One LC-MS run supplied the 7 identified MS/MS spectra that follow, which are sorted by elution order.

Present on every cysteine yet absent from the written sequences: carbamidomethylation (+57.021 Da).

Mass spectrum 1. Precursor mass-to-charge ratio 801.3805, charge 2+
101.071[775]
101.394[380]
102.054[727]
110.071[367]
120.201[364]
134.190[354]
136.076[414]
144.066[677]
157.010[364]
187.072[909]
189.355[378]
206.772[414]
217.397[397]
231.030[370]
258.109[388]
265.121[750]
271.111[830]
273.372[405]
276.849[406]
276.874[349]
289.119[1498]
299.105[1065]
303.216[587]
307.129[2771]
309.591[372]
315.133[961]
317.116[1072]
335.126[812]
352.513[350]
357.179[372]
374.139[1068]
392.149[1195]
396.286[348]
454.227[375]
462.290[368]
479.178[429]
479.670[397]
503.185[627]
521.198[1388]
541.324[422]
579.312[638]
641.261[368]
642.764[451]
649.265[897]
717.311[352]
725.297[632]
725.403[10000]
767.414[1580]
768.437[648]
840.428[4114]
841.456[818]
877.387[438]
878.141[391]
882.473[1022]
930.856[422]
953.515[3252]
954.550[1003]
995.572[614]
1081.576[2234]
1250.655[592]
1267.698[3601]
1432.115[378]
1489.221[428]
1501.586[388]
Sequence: [Acetyl]-EYGEQIDPSTHRK
Match probability: 0.99
Explained peaks: imm. Q = 101.071 | imm. E = 102.054 | imm. H = 110.071 | imm. Y = 136.076 | a1 = 144.066 | internal GE = 187.072 | internal EQ = 258.109 | y2 = 303.216 | a2 = 307.129 | internal GEQ = 315.133 | b2-H2O = 317.116 | b2 = 335.126 | internal QID = 357.179 | b3-H2O = 374.139 | b3 = 392.149 | b4-H2O = 503.185 | b4 = 521.198 | y4 = 541.324 | b11-H2O^2+ = 641.261 | y6 = 725.403 | y7 = 840.428 | y8 = 953.515 | y9 = 1081.576

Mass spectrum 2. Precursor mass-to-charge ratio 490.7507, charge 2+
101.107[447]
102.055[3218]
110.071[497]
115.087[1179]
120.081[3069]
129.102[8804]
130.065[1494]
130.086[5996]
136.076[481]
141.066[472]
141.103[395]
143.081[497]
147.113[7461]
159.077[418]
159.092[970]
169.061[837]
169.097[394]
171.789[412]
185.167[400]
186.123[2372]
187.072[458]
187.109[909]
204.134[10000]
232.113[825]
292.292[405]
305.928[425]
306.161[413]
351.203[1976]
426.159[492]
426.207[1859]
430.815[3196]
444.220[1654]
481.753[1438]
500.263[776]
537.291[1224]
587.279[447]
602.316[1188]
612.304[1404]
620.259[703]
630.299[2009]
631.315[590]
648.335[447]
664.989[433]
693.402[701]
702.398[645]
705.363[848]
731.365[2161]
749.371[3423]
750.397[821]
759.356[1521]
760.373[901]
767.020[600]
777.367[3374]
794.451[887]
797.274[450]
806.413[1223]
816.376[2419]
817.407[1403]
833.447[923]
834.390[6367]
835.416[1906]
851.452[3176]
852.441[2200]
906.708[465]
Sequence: EGTRWFGK
Match probability: 0.99
Explained peaks: imm. K = 101.107 | a1 = 102.055 | imm. F = 120.081 | y1-H2O = 129.102 | y1-NH3 = 130.086 | y1 = 147.113 | a2 = 159.077 | imm. W = 159.092 | b2-H2O = 169.061 | y2-H2O = 186.123 | b2 = 187.072 | y2-NH3 = 187.109 | y2 = 204.134 | y3 = 351.203 | b4-H2O = 426.207 | b4 = 444.220 | b5 = 630.299 | a6 = 749.371 | b6-H2O = 759.356 | b6 = 777.367 | b7-H2O = 816.376 | y7-H2O = 833.447 | b7 = 834.390 | y7 = 851.452

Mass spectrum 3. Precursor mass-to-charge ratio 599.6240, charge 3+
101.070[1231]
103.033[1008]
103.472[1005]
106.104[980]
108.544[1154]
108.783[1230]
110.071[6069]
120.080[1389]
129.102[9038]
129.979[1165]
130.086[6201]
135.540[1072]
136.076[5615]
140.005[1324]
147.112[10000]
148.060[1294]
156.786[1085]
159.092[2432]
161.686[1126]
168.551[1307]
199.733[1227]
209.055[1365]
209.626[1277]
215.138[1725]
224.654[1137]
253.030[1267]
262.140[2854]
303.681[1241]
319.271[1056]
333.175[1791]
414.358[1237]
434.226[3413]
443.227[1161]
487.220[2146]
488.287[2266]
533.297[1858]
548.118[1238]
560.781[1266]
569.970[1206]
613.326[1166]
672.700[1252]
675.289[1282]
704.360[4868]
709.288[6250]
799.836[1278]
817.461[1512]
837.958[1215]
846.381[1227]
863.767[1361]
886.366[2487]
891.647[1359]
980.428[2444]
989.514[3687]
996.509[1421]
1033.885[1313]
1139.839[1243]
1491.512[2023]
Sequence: [Acetyl]-DEERHVGDLGNVTADK
Match probability: 0.90
Explained peaks: imm. H = 110.071 | y1-H2O = 129.102 | y1-NH3 = 130.086 | y1 = 147.112 | y2 = 262.140 | y3 = 333.175 | y4 = 434.226 | y5 = 533.297 | y7 = 704.360 | b5 = 709.288

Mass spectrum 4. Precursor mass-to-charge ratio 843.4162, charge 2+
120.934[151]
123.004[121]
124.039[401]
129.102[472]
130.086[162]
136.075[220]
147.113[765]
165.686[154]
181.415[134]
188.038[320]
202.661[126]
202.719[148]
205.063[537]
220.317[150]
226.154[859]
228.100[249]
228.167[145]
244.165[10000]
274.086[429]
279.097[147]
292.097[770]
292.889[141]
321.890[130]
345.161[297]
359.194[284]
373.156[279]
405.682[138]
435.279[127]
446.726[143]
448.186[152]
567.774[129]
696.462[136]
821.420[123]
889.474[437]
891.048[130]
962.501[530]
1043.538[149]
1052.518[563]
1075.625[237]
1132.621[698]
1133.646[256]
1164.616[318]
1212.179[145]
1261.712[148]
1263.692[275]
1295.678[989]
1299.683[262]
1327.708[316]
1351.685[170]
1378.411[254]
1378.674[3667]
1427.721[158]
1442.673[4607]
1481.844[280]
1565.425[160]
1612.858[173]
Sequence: GM[Oxidation]SVYGLGRQVYDPK
Match probability: 0.99
Explained peaks: y1-H2O = 129.102 | y1-NH3 = 130.086 | imm. Y = 136.075 | y1 = 147.113 | b2 = 205.063 | y2-H2O = 226.154 | b3-CH4SO = 228.100 | y2 = 244.165 | b3-H2O = 274.086 | internal YD = 279.097 | b3 = 292.097 | y3 = 359.194 | b4-H2O = 373.156 | y8 = 962.501 | y10 = 1132.621 | y11 = 1295.678 | b13-CH4SO = 1378.674 | b13 = 1442.673

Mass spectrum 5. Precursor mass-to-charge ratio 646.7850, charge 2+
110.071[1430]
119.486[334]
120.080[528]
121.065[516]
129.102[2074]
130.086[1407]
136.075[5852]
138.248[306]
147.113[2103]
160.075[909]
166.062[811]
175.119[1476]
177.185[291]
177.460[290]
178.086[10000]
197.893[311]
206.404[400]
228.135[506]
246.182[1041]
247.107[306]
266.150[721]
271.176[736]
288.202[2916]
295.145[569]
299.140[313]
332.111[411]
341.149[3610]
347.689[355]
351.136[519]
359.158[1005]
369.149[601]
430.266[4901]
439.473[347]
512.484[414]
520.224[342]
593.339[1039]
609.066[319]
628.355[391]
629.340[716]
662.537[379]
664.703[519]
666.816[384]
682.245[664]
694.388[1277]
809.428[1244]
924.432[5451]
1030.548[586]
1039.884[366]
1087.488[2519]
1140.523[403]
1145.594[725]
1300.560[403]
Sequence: [Acetyl]-YYDDTYPSVK
Match probability: 0.99
Explained peaks: y1-H2O = 129.102 | y1-NH3 = 130.086 | imm. Y = 136.075 | y1 = 147.113 | a1 = 178.086 | y2 = 246.182 | internal DDT = 332.111 | a2 = 341.149 | y6^2+ = 347.689 | b2-H2O = 351.136 | b2 = 369.149 | y4 = 430.266 | y5 = 593.339 | b5-H2O = 682.245 | y6 = 694.388 | y8 = 924.432 | y9 = 1087.488

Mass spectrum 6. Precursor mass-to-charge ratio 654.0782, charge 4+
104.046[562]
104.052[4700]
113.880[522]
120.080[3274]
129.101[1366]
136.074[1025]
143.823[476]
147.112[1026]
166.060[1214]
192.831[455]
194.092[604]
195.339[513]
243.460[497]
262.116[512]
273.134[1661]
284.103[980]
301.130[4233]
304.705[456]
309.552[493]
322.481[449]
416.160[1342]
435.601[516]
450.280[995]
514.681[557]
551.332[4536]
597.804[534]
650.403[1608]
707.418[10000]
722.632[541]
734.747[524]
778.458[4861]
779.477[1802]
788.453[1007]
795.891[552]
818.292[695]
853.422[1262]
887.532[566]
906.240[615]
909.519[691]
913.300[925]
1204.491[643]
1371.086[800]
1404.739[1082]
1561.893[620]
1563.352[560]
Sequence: YHDSDEATAARLLFNMAGVTFRK
Match probability: 0.90
Explained peaks: imm. M = 104.052 | imm. F = 120.080 | y1-H2O = 129.101 | imm. Y = 136.074 | y1 = 147.112 | internal FN = 262.116 | a2 = 273.134 | b2 = 301.130 | b3 = 416.160 | y3 = 450.280 | y4 = 551.332 | y5 = 650.403 | y6 = 707.418 | y7 = 778.458 | b14^2+ = 795.891 | b7 = 818.292

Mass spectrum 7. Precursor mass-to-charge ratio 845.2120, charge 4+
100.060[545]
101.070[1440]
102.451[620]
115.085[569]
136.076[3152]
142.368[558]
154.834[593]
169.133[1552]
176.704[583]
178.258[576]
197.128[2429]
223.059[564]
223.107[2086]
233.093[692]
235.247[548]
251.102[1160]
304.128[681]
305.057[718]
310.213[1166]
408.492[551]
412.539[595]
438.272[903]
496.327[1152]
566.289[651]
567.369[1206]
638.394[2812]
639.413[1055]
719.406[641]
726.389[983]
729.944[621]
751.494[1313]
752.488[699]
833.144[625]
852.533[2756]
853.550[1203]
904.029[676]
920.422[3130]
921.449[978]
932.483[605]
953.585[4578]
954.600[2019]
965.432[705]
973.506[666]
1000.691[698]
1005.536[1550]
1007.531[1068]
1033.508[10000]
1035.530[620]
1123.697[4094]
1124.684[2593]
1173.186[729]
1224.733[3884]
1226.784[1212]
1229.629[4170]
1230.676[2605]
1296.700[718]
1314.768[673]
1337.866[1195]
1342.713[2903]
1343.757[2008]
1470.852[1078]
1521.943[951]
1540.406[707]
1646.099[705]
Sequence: YSAQGERQIPVLQTNNGPSLTGLTTIAAHLVK
Match probability: 0.90
Explained peaks: imm. Q = 101.070 | imm. Y = 136.076 | internal PV-CO = 169.133 | internal PV = 197.128 | a2 = 223.107 | b2-H2O = 233.093 | b2 = 251.102 | b3-H2O = 304.128 | internal IPV = 310.213 | internal QIPV = 438.272 | y4 = 496.327 | y5 = 567.369 | y6 = 638.394 | y7 = 751.494 | y8 = 852.533 | b8 = 920.422 | y9 = 953.585 | b9 = 1033.508 | y11 = 1123.697 | y23^2+ = 1173.186 | y12 = 1224.733 | b11 = 1229.629 | b12 = 1342.713

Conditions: The sample originates from Homo sapiens. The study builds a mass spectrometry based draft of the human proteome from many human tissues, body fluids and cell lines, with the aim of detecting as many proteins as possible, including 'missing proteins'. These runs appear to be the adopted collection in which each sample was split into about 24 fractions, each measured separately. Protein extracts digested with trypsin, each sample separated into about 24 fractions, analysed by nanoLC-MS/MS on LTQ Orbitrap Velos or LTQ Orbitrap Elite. Proteins were digested with trypsin. MS2 fragmentation method: HCD.